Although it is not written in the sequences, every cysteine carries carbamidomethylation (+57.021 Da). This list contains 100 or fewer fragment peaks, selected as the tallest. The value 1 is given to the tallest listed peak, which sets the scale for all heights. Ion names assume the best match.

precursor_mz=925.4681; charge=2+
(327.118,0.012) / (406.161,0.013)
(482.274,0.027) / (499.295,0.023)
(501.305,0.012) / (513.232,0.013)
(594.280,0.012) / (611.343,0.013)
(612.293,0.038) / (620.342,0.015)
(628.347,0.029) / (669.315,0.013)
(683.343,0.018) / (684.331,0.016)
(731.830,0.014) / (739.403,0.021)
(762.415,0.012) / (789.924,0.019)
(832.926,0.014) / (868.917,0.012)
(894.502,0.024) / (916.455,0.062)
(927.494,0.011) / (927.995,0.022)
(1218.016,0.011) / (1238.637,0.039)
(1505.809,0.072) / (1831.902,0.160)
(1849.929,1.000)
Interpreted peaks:
499.295,y4
628.347,y5 +E
1238.637,y12
1505.809,y15 +PAV
513.232,b6
612.293,b7 +V
683.343,b8 +A
482.274,y4-NH3
739.403,y6-NH3
894.502,y8-H2O
594.280,b7-H2O
916.455,precursor-H2O 2+
Match: GESAPAVAT(-18.01)GDGVKEPLNR
Probability correct: 0.20
Other candidates: GESAPAVATGD(-18.01)GVKEPLNR, probability 0.10
The site of the modification is ambiguous.
Observed mass: 1848.922 Da

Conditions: Sample organism: Caulobacter vibrioides NA1000. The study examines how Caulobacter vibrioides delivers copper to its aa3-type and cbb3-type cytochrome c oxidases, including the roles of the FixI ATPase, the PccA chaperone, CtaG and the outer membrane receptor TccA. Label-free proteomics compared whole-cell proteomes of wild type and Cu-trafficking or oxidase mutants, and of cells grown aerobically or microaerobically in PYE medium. Recorded for this sample: strain: NA1000; material: whole cells. The proteins underwent trypsin digestion. Note that the instrument was timsTOF Pro.